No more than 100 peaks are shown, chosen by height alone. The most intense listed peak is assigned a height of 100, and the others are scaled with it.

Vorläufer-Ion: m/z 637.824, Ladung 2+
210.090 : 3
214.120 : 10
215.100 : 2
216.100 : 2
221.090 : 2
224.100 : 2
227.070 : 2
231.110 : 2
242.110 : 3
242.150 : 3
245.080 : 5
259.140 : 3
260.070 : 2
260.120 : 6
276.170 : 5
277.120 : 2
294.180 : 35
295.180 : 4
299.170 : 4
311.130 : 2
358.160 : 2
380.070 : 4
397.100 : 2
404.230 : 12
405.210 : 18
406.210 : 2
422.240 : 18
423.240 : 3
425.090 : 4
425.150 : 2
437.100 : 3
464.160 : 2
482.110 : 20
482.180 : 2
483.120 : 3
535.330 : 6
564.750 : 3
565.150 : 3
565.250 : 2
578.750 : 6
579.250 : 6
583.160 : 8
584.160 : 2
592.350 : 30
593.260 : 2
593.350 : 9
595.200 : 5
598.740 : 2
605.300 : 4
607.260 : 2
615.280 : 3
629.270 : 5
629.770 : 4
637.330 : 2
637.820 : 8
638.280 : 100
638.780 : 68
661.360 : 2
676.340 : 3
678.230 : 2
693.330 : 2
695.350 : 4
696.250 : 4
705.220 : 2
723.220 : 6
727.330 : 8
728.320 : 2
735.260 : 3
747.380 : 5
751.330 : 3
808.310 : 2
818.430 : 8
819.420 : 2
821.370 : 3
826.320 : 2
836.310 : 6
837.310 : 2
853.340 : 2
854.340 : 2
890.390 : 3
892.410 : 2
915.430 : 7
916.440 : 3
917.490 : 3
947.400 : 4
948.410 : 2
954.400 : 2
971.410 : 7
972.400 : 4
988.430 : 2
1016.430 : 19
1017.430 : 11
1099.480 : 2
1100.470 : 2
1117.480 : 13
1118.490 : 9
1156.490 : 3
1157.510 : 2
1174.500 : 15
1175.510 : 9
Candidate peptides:
* EDIVAAAPEGFR [75%]
Measured neutral mass: 1273.633 Da
Interpreted peaks: 605.300 (y5), 676.340 (y6), 747.380 (y7), 818.430 (y8), 917.490 (y9), 245.080 (b2), 358.160 (b3), 227.070 (b2-H2O), 637.820 (precursor^2+)

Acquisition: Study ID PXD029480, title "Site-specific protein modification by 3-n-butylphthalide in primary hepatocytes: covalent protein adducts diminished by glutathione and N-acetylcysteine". Sampled organism(s): Rattus norvegicus. Digestion was done with trypsin. Recorded on Q Exactive HF-X.